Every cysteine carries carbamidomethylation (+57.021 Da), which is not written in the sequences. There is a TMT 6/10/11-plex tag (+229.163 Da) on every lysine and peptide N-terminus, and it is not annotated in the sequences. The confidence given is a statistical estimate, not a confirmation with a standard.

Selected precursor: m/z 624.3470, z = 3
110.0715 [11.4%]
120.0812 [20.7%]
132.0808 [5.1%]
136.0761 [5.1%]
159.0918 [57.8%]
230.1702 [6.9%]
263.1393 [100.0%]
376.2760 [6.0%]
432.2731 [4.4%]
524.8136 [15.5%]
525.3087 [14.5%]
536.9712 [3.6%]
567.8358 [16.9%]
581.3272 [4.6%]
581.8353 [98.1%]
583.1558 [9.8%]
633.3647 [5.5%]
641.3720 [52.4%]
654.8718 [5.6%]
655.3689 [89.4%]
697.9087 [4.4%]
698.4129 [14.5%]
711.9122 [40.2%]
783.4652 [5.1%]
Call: FKEANNFLWPF
Confidence: 0.99
Modified residues: only the fixed ones; Elemental formula: C87[13C]8H133N17[15N]2O20; Precursor error: +0.4 ppm; Share of listed intensity explained: 72%; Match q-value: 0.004; Species: Mus musculus; Peptide ends: one end was not made by the enzyme
Ions assigned: imm. F (120.08) | imm. W (159.09) | cleaved tag (230.17) | y2 (263.14) | b3^2+ (432.27) | b5^2+ (524.81) | b6^2+ (581.84) | b7^2+ (655.37) | b8^2+ (711.91)

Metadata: Sample origin: Mus musculus. Conditions of this sample: material: bone marrow myeloid progenitor cells (Lineage- Sca1- Kit+); genotypes mixed: control (Elp3 floxed) and Elp3-deficient (Elp3 floxed vav-iCre), 3 each. The proteins were cleaved with trypsin. The instrument in this experiment was Q Exactive.